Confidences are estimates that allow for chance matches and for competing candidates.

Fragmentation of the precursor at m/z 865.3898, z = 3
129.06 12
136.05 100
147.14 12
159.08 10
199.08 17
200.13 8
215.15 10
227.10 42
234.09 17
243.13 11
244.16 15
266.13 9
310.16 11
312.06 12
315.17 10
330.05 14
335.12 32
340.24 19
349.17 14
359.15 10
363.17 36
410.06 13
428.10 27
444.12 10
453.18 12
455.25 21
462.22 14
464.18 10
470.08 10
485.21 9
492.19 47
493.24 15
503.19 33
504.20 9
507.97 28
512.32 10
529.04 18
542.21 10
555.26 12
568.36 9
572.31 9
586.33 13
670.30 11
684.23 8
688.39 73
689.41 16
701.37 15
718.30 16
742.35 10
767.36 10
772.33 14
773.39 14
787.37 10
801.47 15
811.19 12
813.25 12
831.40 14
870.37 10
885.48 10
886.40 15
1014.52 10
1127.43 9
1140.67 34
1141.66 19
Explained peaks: 147.14: y1 +K, 503.19: y5, 684.23: y6 +T[+79.9663], 870.37: y8 +AD, 492.19: y9++ +I, 1140.67: y21++, 244.16: b2 +DQ, 315.17: b3 +A, 572.31: b5 +QE, 886.40: b8 +DAQ, 1127.43: b11 +VAA, 129.06: y1-H2O, 485.21: y5-H2O, 586.33: y6-H3PO4, 701.37: y7-H3PO4, 772.33: y8-H3PO4, 885.48: y9-H3PO4, 1014.52: y10-H3PO4, 227.10: b2-NH3, 555.26: b5-NH3, 670.30: b6-NH3 or y12++, 504.20: y5 M+1
Ranked matches:
#1 DQAQEDAQVAAEILEIADT[+79.9663]PSGDK (good)
#2 DQAQEDAQVAAEILEIADTPS[+79.9663]GDK (speculative)
Localization is not certain.
PTMs: phosphorylation on T19; Formula: C104H169N28O47P; Theoretical neutral mass: 2593.1433 Da; Taxon: Mus musculus; Residues the ladder does not order: D1-Q2, Q4-E5, D6-Q8, V9-A11, E12-E15, A17-D18, P20-D23

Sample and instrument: This sample is of Mus musculus origin. Instrument = Orbitrap Fusion Lumos. Fragment m/z values are accurate only to about 0.5.